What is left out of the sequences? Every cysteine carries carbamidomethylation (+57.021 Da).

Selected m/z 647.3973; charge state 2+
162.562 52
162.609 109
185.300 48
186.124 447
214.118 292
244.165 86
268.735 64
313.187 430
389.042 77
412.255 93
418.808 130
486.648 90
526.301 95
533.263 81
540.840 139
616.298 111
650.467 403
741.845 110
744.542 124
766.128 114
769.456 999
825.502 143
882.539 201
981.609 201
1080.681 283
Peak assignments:
mz,ion
244.165,y2
769.456,y7
882.539,y8
981.609,y9
1080.681,y10
540.840,y10²⁺
214.118,b2
313.187,b3
412.255,b4
526.301,y5-H2O
186.124,a2
First choice: NVVVIPKSVNPK (confidence 0.90)
Modified residues: none
Calculated monoisotopic mass: 1292.7816 Da
Mass error: -1.2 ppm

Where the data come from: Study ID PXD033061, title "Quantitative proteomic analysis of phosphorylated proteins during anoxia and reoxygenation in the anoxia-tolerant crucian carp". Taxon: Carassius carassius. The study asks how protein phosphorylation in the brain and liver of the anoxia-tolerant crucian carp changes during anoxia and reoxygenation. Fish were kept 5 days in normoxia, 5 days in anoxia, or 5 days in anoxia followed by 1 day of reoxygenation, and phosphopeptides were quantified label-free. This deposit holds only brain runs. Experimental condition: material: brain; extract: phosphopeptides (TiO2 enrichment). Protein digestion was performed with trypsin. The mass spectrometer was Q Exactive.